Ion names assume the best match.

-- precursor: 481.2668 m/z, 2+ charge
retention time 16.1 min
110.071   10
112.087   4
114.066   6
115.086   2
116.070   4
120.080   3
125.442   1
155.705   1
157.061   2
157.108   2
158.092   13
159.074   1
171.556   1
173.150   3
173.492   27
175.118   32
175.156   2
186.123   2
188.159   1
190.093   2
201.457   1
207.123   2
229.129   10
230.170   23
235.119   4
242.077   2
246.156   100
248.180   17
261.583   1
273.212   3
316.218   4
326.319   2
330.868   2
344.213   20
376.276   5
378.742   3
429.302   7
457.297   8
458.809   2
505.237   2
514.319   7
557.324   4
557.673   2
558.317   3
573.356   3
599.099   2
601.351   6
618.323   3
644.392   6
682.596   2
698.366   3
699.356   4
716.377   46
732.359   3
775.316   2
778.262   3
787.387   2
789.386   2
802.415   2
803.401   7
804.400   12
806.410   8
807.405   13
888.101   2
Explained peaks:
ion	m/z
y1 +R	175.118
y2 +A	246.156
y5 +GSD	505.237
y6 +L	618.323
b1 +[TMT6plex]-N	344.213
b2 +L	457.297
b3 +G	514.319
b4 +S	601.351
b5 +D	716.377
y1-H2O	157.108
y1-NH3	158.092
y2-NH3	229.129
b5-H2O	698.366
b5-NH3	699.356
a1	316.218
a2	429.302
a4	573.356
R-NH3 immonium	112.087
tag ion	230.170
Putative peptide: [TMT6plex]-NLGSDAR
Match confidence: 99%
PTMs: a TMT 6/10/11-plex tag on the N-terminus | Elemental formula: C36[13C]4H69N12[15N]O14 | Theoretical neutral mass: 960.5191 Da | Share of listed intensity explained: 61% | Cleavages seen: 6 of 6 | Residues the ladder does not order: none

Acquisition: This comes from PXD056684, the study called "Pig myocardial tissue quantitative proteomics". This sample is of Sus scrofa domesticus origin. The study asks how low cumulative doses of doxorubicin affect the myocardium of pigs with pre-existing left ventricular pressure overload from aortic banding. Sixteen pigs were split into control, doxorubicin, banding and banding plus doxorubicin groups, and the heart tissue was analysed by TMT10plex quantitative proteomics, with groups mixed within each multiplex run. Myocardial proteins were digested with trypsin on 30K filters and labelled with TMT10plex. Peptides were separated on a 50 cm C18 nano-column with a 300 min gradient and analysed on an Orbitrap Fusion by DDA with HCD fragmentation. Sample conditions: strain: Large White; material: myocardial tissue. Peptides were produced with trypsin as the protease. Fragmentation by HCD; spectra measured on Orbitrap Fusion.